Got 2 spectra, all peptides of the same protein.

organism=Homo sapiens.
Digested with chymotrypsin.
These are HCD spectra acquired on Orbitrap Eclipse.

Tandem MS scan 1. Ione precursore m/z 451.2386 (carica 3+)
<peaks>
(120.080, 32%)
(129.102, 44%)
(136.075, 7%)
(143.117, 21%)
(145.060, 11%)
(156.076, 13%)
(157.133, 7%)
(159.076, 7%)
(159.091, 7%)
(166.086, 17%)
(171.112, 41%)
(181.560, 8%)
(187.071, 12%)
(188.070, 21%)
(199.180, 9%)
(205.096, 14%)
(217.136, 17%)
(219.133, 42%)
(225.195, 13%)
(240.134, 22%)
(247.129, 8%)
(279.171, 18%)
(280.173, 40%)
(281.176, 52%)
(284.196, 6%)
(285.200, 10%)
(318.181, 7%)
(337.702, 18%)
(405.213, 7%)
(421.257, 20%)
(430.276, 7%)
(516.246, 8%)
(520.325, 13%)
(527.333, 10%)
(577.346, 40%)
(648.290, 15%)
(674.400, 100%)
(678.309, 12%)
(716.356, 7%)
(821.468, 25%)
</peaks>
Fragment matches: y1 at 166.086, y3 at 421.257, y4 at 520.325, y5 at 577.346, y6 at 674.400, y6²⁺ at 337.702, y7 at 821.468, b2 at 145.060, b6 at 678.309, EKF internal at 405.213, imm. F at 120.080
Suggested sequence: SGEEKFPGVVRF 0.99

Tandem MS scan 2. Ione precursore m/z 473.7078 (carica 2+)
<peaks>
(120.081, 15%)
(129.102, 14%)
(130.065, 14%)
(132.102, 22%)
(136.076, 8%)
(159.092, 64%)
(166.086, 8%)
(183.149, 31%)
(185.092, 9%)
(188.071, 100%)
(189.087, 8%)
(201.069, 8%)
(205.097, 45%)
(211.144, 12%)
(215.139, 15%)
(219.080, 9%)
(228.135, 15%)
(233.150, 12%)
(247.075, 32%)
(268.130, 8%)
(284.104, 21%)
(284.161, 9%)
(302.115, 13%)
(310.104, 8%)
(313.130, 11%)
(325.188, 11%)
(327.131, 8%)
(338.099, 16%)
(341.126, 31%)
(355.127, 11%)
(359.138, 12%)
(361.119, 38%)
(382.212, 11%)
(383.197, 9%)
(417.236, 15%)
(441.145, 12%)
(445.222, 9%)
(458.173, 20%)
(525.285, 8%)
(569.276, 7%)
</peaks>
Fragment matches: y1 at 205.097, b2 at 247.075, b3 at 361.119, b4 at 458.173, y2-NH3 at 302.115, y3-NH3 at 359.138, y5-NH3 at 569.276, b4-NH3 at 441.145, a2 at 219.080, NPI internal at 325.188, DNP internal at 327.131, imm. W at 159.092
Suggested sequence: MDNPIGNW 0.98

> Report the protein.
Ubiquitin carboxyl-terminal hydrolase CYLD (CYLD, Q9NQC7).

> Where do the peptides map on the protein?
SGEEKFPGVVRF (137-148), MDNPIGNW (269-276).

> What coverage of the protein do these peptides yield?
20 of 956 residues, which is 2%.